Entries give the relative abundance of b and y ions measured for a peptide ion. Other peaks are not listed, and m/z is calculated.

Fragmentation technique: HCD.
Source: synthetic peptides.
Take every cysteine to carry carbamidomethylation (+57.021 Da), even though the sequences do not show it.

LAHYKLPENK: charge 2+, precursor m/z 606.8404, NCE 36
147.113,290 y_1
185.128,40 b_2
261.156,629 y_2
322.187,849 b_3
390.198,60 y_3
446.250,20 y_7++
485.251,170 b_4
487.251,999 y_4
514.780,490 y_8++
550.298,120 y_9++
600.335,290 y_5
613.346,190 b_5
726.430,220 b_6
728.430,260 y_6
891.493,440 y_7
952.525,30 b_8
1028.552,50 y_8

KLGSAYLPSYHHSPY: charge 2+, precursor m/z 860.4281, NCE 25
182.081,10 y_1
242.186,30 b_2
279.134,270 y_2
299.208,10 b_3
366.166,130 y_3
386.240,20 b_4
457.277,50 b_5
503.225,120 y_4
609.319,40 b_11++
620.340,90 b_6
640.284,60 y_5
677.849,250 b_12++
721.365,999 b_13++
733.424,320 b_7
739.839,70 y_13++
769.891,70 b_14++
796.381,60 y_14++
803.347,30 y_6
890.379,10 y_7
917.509,10 b_9
987.432,360 y_8
1080.572,50 b_10
1100.516,70 y_9
1217.631,150 b_11
1263.579,40 y_10
1334.616,20 y_11
1354.690,60 b_12
1441.722,70 b_13
1478.670,20 y_13

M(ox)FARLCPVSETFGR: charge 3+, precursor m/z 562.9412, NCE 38
175.119,180 y_1
232.140,80 y_2
261.628,20 b_4++
295.111,40 b_2
318.170,20 b_5++
379.209,110 y_3
398.186,90 b_6++
446.730,30 y_8++
480.257,320 y_4
496.246,10 b_8++
522.249,70 b_4
609.299,170 y_5
635.333,70 b_5
661.338,30 y_11++
696.331,999 y_6
696.856,150 y_12++
770.390,90 y_13++
795.364,370 b_6
892.452,220 y_8
1052.483,20 y_9
1165.567,10 y_10

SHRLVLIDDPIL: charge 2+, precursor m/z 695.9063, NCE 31
225.098,80 b_2
245.186,67 y_2
342.239,306 y_3
353.722,80 b_6++
381.199,67 b_3
410.264,107 b_7++
467.777,93 b_8++
494.283,40 b_4
525.291,893 b_9++
572.293,40 y_5
573.817,893 b_10++
593.352,226 b_5
630.359,80 b_11++
706.436,253 b_6
819.520,213 b_7
934.547,173 b_8
1049.574,999 b_9
1146.627,53 b_10
1259.711,27 b_11

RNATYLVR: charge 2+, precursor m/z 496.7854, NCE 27
175.119,999 y_1
271.151,50 b_2
274.187,40 y_2
342.188,20 b_3
360.195,70 b_6++
409.730,40 b_7++
443.236,60 b_4
606.299,230 b_5
651.382,50 y_5
719.383,500 b_6
722.420,90 y_6
818.452,769 b_7
836.462,390 y_7

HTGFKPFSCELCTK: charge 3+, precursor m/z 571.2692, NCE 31
147.113,110 y_1
239.114,270 b_2
248.160,130 y_2
296.135,20 b_3
334.679,60 b_6++
405.678,20 y_6++
408.191,140 y_3
443.204,90 b_4
521.275,120 y_4
522.728,20 y_8++
531.745,20 b_9++
571.254,999 y_9++
596.266,100 b_10++
635.302,100 y_10++
650.318,80 y_5
652.808,80 b_11++
708.836,20 y_11++
732.824,20 b_12++
737.347,150 y_12++
783.347,10 b_13++
787.871,280 y_13++
810.348,140 y_6
815.420,20 b_7
897.380,330 y_7
1044.449,140 y_8
1141.502,500 y_9

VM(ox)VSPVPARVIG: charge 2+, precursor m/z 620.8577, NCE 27
189.123,20 y_2
247.111,999 b_2
346.180,410 b_3
404.756,40 y_8++
433.212,470 b_4
444.293,10 y_4
448.272,20 y_9++
477.266,50 b_9++
515.330,10 y_5
526.800,180 b_10++
530.264,40 b_5
571.324,40 y_11++
583.342,80 b_11++
612.383,390 y_6
629.333,100 b_6
711.451,30 y_7
808.504,969 y_8
895.536,470 y_9
994.604,519 y_10
1052.592,30 b_10